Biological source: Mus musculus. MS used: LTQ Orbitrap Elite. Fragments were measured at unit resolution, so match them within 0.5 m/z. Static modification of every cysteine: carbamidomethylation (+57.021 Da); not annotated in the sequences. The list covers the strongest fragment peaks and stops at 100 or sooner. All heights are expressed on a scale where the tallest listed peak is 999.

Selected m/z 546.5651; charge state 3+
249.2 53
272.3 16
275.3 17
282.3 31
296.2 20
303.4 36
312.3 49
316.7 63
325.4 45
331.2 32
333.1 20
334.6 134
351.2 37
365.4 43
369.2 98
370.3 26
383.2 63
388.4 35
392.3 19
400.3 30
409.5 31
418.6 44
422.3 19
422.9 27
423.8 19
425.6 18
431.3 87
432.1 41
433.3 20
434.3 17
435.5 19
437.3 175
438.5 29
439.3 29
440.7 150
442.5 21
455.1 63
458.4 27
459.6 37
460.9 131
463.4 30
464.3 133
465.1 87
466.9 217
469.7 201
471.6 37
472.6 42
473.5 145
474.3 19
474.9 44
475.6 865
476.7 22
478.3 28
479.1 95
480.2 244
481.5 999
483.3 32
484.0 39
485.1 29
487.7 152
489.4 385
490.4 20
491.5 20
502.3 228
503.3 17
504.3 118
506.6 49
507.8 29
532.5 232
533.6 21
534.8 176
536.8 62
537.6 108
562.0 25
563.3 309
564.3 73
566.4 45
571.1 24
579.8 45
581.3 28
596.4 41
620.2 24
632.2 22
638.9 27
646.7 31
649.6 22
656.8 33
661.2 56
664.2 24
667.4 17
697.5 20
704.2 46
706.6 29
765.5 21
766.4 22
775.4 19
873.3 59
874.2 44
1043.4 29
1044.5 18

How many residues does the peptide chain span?
It has 13 residues.

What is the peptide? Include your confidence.
ARHDT(ph)PDTS(ph)PPRK
Estimated probability: 98%

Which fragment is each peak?
282.3: b5-H3PO4 2+; 334.6: y6-H3PO4 2+; 388.4: b7-H3PO4 2+; 400.3: y3; 437.3: b7 2+; 440.7: y7 2+; 480.2: b4; 487.7: b8 2+; 489.4: y8 2+; 563.3: b5-H3PO4; 564.3: b5-H3PO4 isotope; 566.4: y5-H3PO4; 661.2: b5; 664.2: y5; 667.4: y6-H3PO4; 775.4: b7-H3PO4; 873.3: b7; 1043.4: b9-H3PO4; 1044.5: b9-H3PO4 isotope

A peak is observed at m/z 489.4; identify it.
That's y8 2+ at m/z 489.4, in other words the last 8 residues (PDTSPPRK), charge 2+.

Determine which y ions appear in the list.
y3, y5, y7 and y8.

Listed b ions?
b4, b5, b7 and b8.

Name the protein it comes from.
BUD13 homolog (Bud13, Q8R149), residues 153 to 165.